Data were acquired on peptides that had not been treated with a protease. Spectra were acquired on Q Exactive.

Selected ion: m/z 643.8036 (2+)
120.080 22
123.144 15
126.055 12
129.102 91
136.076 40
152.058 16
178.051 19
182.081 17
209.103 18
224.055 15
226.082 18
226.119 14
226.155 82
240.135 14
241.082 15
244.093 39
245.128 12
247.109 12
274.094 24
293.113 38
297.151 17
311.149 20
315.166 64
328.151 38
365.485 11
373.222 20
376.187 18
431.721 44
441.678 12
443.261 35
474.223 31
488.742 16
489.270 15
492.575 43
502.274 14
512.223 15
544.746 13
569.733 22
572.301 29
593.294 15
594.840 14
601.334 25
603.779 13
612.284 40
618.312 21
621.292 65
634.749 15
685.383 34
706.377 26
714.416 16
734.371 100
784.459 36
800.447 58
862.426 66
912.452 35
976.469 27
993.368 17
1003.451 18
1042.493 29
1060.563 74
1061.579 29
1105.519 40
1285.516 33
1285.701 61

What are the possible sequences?
HAHQFLQNEY
How sure: high

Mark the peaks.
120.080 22 immonium F
123.144 15 ?
126.055 12 ?
129.102 91 ?
136.076 40 immonium Y
152.058 16 ?
178.051 19 ?
182.081 17 y1
209.103 18 b2
224.055 15 ?
226.082 18 ?
226.119 14 ?
226.155 82 ?
240.135 14 ?
241.082 15 ?
244.093 39 ?
245.128 12 ?
247.109 12 ?
274.094 24 ?
293.113 38 y2-H2O
297.151 17 ?
311.149 20 b5++
315.166 64 ?
328.151 38 b3-H2O
365.485 11 ?
373.222 20 ?
376.187 18 ?
431.721 44 b7++
441.678 12 ?
443.261 35 ?
474.223 31 b4
488.742 16 b8++
489.270 15 ?
492.575 43 ?
502.274 14 ?
512.223 15 ?
544.746 13 b9-NH3++
569.733 22 ?
572.301 29 ?
593.294 15 a5
594.840 14 ?
601.334 25 ?
603.779 13 ?
612.284 40 ?
618.312 21 ?
621.292 65 b5
634.749 15 ?
685.383 34 ?
706.377 26 a6
714.416 16 ?
734.371 100 b6
784.459 36 ?
800.447 58 ?
862.426 66 b7
912.452 35 ?
976.469 27 b8
993.368 17 ?
1003.451 18 ?
1042.493 29 ?
1060.563 74 ?
1061.579 29 ?
1105.519 40 b9
1285.516 33 ?
1285.701 61 ?

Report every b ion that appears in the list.
b2, b4, b5, b6, b7, b8 and b9.

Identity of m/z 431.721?
mz=431.721; ion=b7++; description=the first 7 residues (HAHQFLQ), charge 2+

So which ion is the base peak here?
That peak, m/z 734.371, is b6: the first 6 residues (HAHQFL), charge 1+.